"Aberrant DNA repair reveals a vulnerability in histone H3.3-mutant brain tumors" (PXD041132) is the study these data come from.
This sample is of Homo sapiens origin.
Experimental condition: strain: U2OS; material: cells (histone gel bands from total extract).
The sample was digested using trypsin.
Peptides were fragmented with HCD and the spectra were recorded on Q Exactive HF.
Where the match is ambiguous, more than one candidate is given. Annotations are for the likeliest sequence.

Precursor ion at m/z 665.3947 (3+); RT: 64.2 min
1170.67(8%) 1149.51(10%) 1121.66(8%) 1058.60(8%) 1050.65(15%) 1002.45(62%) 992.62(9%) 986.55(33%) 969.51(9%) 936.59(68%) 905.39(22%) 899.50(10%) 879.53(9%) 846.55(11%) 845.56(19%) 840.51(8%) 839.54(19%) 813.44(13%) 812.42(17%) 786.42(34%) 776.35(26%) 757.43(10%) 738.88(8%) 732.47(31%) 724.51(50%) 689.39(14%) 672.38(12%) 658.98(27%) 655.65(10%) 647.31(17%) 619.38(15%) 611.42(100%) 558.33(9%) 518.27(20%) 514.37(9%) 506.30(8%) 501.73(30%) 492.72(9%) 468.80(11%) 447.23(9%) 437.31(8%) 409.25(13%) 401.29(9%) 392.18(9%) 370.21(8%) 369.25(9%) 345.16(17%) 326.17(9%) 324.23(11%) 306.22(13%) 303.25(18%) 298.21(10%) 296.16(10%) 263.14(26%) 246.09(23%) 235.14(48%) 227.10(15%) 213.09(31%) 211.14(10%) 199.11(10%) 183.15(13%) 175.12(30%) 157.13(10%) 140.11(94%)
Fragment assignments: y1 (175.12), y3 (401.29), y4 (514.37), y5 (611.42), y5^2+ (306.22), y6 (724.51), y7 (839.54), y8 (936.59), y8^2+ (468.80), y9 (1050.65), y10 (1121.66), b2 (263.14), b3 (392.18), b5 (689.39), b8 (1058.60), a2 (235.14), internal-LPI (324.23), internal-PDL (326.17), internal-K[Propionyl]AN (370.21), internal-LPIL (437.31)
Interpretation: YVELK[Propionyl]K[Propionyl]ANPDLPILIR [highly likely, 90%]
Precursor error: +0.5 ppm
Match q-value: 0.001
From protein: NADH dehydrogenase [ubiquinone] 1 alpha subcomplex subunit 2 (NDUFA2, O43678)
Protein positions: 41-56
Measured neutral mass: 1993.162 Da
Residues whose order the peaks leave open: Y1-V2, L4-K5